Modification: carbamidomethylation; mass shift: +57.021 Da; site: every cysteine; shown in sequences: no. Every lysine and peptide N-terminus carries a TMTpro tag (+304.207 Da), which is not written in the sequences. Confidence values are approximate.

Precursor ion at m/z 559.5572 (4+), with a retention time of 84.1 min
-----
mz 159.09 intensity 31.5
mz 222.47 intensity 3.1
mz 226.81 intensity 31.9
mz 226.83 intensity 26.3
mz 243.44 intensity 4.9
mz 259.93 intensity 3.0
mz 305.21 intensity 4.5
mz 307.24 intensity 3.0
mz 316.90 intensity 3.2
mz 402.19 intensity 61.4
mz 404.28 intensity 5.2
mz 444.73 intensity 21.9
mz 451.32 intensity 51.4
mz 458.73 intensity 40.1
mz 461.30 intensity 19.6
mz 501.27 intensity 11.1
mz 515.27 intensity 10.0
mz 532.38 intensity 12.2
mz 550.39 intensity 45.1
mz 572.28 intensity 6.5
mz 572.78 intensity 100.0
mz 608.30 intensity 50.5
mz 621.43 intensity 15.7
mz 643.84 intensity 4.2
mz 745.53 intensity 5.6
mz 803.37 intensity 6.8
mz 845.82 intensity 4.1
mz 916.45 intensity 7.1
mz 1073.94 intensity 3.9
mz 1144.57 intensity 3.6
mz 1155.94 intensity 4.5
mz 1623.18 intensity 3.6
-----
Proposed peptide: MHDDLIDAVNWAVK (near certain, 99%)
Mods: only the fixed ones
Calculated mass: 2234.2015 Da
Precursor error: -0.8 ppm
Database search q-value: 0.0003
From protein: Dipeptidyl anminopeptidase (Bd2519, Q6MK90)
Neutral mass: 2234.200 Da
Order not shown by the fragments: M1-D4, V9-W11
Peaks accounted for: b7(2+) 572.78, b4(2+) 402.19, y1 451.32, b8(2+) 608.30, y2 550.39, b5(2+) 458.73, W immonium 159.09, y3 621.43, y2-H2O 532.38, b6(2+) 515.27, b5 916.45, b4 803.37, tag ion 305.21, b7 1144.57

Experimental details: Species: Bdellovibrio bacteriovorus HD100. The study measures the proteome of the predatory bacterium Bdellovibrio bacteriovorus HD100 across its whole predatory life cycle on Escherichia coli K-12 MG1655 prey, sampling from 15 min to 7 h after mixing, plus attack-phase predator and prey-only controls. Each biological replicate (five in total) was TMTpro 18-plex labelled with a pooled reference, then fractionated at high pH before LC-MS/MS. Conditions of this sample: strain: HD100 and K-12 MG1655; material: cell pellet; genotype: wild type; medium: Ca/HEPES buffer. The protease used was trypsin. The instrument in this experiment was Orbitrap Fusion Lumos.